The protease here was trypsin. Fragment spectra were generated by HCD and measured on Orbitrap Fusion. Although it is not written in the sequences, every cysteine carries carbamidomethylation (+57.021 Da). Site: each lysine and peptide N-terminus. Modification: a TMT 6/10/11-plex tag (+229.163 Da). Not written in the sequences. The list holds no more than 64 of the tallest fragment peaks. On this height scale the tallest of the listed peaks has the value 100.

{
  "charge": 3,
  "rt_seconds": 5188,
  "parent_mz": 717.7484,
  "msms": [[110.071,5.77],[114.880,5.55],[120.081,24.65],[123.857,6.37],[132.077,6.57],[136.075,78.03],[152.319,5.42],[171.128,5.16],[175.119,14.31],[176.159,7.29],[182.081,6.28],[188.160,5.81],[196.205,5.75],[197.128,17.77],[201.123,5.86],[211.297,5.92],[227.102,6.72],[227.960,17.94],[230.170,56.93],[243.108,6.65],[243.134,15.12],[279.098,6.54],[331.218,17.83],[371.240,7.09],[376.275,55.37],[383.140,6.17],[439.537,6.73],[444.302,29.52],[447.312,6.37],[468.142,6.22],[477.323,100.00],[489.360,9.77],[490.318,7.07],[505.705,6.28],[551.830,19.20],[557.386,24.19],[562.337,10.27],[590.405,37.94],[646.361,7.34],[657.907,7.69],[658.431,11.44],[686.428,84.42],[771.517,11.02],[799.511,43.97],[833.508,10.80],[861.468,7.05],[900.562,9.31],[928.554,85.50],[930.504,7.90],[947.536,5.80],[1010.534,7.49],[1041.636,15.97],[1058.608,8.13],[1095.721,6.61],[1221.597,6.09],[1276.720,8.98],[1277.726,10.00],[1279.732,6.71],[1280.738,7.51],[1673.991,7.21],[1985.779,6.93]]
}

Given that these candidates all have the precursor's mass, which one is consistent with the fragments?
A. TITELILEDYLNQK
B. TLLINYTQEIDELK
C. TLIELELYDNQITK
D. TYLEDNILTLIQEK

Which one? C, TLIELELYDNQITK. Compare the matched b and y ions: 4 for A, 5 for B, 11 for C and 2 for D.

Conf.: 99%
Peaks accounted for:
imm(Y): 136.075
whole tag: 230.170
internal-NQ: 243.108
internal-IE: 243.134
internal-YD: 279.098
b1: 331.218
y1: 376.275
b2: 444.302
y2: 477.323
b3: 557.386
y3: 590.405
a4: 658.431
b4: 686.428
a5: 771.517
b5: 799.511
a6: 900.562
b6: 928.554
y6-NH3: 930.504
y6: 947.536
b7: 1041.636